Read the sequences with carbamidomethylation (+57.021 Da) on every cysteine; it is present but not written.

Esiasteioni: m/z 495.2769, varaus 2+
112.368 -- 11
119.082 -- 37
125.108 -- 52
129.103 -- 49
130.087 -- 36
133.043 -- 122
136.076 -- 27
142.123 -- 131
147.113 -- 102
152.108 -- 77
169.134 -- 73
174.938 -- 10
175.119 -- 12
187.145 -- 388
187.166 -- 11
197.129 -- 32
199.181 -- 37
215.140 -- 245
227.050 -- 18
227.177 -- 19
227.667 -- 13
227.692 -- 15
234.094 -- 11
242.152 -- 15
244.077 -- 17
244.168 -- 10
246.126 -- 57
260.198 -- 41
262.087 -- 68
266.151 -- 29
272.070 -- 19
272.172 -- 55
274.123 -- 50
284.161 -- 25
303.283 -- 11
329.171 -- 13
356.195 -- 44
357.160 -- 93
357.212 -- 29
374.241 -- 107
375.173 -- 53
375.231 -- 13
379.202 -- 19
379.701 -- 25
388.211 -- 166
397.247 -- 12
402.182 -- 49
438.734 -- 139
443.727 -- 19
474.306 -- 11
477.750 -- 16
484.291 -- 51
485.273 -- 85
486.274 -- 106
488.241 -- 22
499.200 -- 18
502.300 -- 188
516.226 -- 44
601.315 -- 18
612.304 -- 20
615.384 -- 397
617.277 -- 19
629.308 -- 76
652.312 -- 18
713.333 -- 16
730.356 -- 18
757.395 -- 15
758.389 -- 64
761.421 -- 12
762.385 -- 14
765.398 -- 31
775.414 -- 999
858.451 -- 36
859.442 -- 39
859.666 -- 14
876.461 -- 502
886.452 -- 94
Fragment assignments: y1 +K at 147.113, y2 +L at 260.198, y3 +N at 374.241, y4 +Q at 502.300, y5 +L at 615.384, y6 +C at 775.414, y6²⁺ at 388.211, y7 +T at 876.461, y7²⁺ at 438.734, b2 +LT at 215.140, b3 +C at 375.173, b6 +LQN at 730.356, y1-H2O at 129.103, y1-NH3 at 130.087, y3-NH3 at 357.212, y4-H2O at 484.291, y4-NH3 at 485.273, y6-NH3 at 758.389, y6-NH3²⁺ at 379.701, y7-H2O at 858.451, y7-NH3 at 859.442, b2-H2O at 197.129, b3-H2O at 357.160, b6-NH3 at 713.333, a2 at 187.145, p-H2O²⁺ at 486.274, int(TC-CO) at 234.094, int(LQ) at 242.152, int(TC-H2O) at 244.077, int(CL-CO) at 246.126, int(TC) at 262.087, int(CL) at 274.123, int(LQN) at 356.195, int(CLQ) at 402.182, int(CLQN) at 516.226, Imm-C(cam) at 133.043
Peptide candidates:
  LTCLQNLK	confident
Error: +1.7 ppm | Share of listed intensity explained: 79% | Bonds covered: 7 of 7 | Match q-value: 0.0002 | Taxon: Homo sapiens

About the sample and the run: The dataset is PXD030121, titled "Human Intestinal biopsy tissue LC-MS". The sample material stems from Homo sapiens. The sample: material: colon biopsy tissue; clinical group: severe ulcerative colitis; treatment: none (no infliximab history). The digesting enzyme was trypsin. Precursors were fragmented using HCD; instrument: Orbitrap Exploris 480.